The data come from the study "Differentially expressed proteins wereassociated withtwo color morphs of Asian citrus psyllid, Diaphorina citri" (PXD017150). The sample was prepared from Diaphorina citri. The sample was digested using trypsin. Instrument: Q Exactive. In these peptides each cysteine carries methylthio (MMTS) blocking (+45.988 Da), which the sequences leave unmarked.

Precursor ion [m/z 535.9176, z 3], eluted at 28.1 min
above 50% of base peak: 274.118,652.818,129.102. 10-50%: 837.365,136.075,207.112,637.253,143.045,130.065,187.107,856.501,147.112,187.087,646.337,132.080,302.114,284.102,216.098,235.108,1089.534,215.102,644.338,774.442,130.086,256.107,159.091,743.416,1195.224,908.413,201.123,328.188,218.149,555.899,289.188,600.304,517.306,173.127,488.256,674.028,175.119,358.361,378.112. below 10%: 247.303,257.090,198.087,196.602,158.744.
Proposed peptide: DWSQEDAKEVEAAK
Assignment confidence: confident, 99%
Mods: none
Error: -0.5 ppm
Explained intensity: 43%
Protein's organism: Diaphorina citri
Precursor neutral mass: 1604.731 Da
Order not shown by the fragments: D1-W2, S3-Q4, E5-A7, V10-E11
Peak assignments:
mz,ion
129.102,y1-H2O
130.086,y1-NH3
147.112,y1
159.091,imm(W)
201.123,y2-NH3
218.149,y2
274.118,a2
284.102,b2-H2O
289.188,y3
302.114,b2
517.306,y5
600.304,y11-H2O(2+)
646.337,y6
652.818,y12(2+)
774.442,y7
1089.534,y10